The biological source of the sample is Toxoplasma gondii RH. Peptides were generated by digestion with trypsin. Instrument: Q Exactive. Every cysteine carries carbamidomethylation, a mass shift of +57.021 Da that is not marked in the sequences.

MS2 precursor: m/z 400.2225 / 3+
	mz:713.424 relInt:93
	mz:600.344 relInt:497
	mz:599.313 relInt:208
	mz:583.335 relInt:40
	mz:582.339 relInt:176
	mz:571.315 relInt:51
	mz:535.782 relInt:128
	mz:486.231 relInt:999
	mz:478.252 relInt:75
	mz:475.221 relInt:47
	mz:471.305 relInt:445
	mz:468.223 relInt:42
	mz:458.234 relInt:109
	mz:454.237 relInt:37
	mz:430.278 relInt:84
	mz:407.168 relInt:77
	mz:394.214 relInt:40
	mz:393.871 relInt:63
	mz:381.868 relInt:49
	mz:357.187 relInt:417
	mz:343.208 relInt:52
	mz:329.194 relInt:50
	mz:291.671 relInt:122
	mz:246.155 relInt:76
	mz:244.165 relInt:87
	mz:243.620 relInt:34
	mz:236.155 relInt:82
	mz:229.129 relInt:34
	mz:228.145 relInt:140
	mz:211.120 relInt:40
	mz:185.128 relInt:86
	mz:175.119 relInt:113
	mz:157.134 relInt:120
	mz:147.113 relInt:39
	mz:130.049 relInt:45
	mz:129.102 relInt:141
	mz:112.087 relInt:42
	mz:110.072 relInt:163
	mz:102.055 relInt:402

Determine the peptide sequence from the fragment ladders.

A neutral mass of 1197.646 Da follows from the precursor at m/z 400.2225 with charge 3+.

For the y series, read from the C-terminus and start from water plus a proton (19.018):
y1 147.113: +128.095 = K
y2 244.165: +97.052 = P
y4 471.305: +227.140 = a gap that could be A + R, or L/I + N, or Q + V
y5 600.344: +129.039 = E
y6 713.424: +113.080 = L/I
Remainder from the last y ion to MH+: 485.23 = an unread stretch

We read the b series from the N-terminus, starting from a proton (1.007):
b2 228.145: +227.138 = a gap that could be A + R, or L/I + N, or Q + V
b3 357.187: +129.042 = E
b4 486.231: +129.044 = E
b5 599.313: +113.082 = L/I

From these steps alone: {227.138}EELE{227.140}PK. L stands for leucine or isoleucine, which have the same mass.

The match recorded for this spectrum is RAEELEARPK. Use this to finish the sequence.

RA weighs 227.138, for the gap of 227.138.
AR weighs 227.138, for the gap of 227.140.
Peptide mass: 1197.647 Da (calculated).

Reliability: almost certain
Marked peaks:
- 102.06: E immonium
- 112.09: R-NH3 immonium
- 129.10: y(1)-H2O
- 147.11: y(1)
- 211.12: b(2)-NH3
- 228.15: b(2)
- 236.16: y(4)²⁺
- 243.62: b(4)²⁺
- 244.17: y(2)
- 291.67: y(5)-H2O²⁺
- 329.19: a(3)
- 357.19: b(3)
- 454.24: internal-EARP
- 458.23: a(4)
- 468.22: b(4)-H2O
- 471.31: y(4)
- 478.25: b(8)²⁺
- 486.23: b(4)
- 571.32: a(5)
- 582.34: y(5)-H2O
- 599.31: b(5)
- 600.34: y(5)
- 713.42: y(6)